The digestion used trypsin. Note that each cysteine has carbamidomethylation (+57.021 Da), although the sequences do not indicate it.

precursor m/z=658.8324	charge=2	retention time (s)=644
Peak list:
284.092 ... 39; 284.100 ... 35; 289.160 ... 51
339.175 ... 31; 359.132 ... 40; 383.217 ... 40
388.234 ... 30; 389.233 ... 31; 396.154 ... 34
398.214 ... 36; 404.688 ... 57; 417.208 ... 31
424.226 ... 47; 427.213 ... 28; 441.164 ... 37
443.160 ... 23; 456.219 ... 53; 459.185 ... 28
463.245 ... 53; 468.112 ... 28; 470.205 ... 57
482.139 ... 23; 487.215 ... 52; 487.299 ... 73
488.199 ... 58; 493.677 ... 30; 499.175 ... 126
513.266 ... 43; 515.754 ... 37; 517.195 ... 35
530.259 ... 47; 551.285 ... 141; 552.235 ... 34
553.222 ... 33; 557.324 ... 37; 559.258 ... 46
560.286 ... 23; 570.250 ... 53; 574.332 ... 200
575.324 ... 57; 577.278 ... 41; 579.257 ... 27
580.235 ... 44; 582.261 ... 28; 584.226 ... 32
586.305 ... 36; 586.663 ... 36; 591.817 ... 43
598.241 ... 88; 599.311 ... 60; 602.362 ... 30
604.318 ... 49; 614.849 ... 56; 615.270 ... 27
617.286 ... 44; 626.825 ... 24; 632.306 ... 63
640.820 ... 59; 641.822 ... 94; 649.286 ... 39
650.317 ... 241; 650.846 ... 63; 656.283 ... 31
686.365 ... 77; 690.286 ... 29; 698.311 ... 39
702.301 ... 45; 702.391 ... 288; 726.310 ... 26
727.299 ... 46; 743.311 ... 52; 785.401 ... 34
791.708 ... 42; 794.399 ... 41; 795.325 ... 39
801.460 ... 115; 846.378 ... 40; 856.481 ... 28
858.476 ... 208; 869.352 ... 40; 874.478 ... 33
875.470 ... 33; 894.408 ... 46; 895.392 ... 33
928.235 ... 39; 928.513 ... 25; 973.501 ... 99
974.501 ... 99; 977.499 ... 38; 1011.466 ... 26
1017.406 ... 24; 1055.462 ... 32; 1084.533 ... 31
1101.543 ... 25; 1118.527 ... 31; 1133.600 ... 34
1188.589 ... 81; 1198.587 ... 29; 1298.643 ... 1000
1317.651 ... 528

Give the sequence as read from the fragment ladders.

Precursor: m/z 658.8324; charge: 2+; neutral mass: 1315.650 Da.

y ladder (C-terminus first), start = water + proton (19.018):
y2 289.160: +270.142 = a gap (could be N + R, in either order)
y3 388.234: +99.074 = V
y4 487.299: +99.065 = V
y5 574.332: +87.033 = S
y6 702.391: +128.059 = Q
y7 801.460: +99.069 = V
y8 858.476: +57.016 = G
y9 973.501: +115.025 = D
y10 1101.543: +128.042 = Q
y11 1188.589: +87.046 = S
Spacing between the final y ion and MH+: 128.07 = Q

b-ion series, N-terminus onward, starting at 1.007 (a proton):
b? 459.185: +458.178 = residues not identified by this step
b? 615.270: +156.085 = a gap (could be R, or G + V, in either order)

These singly charged ions give only part of the sequence: QSQDGVQSVV{270.142}.

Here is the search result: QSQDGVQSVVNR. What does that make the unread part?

The gap of 270.142 is NR, calculated 270.144.
The whole peptide comes to 1315.648 Da, against 1315.650 measured.

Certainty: firm, 99%
Fragment matches: y2 (289.160) | y3 (388.234) | y4 (487.299) | y5 (574.332) | y6 (702.391) | y7 (801.460) | y8 (858.476) | y9 (973.501) | y10 (1101.543) | y10 2+ (551.285) | y11 (1188.589) | b4 (459.185) | b6 (615.270) | y10-NH3 (1084.533) | b5-NH3 (499.175) | b6-NH3 (598.241) | b7-NH3 (726.310) | b10-NH3 (1011.466) | parent-NH3 2+ (650.317) | y9 13C (974.501)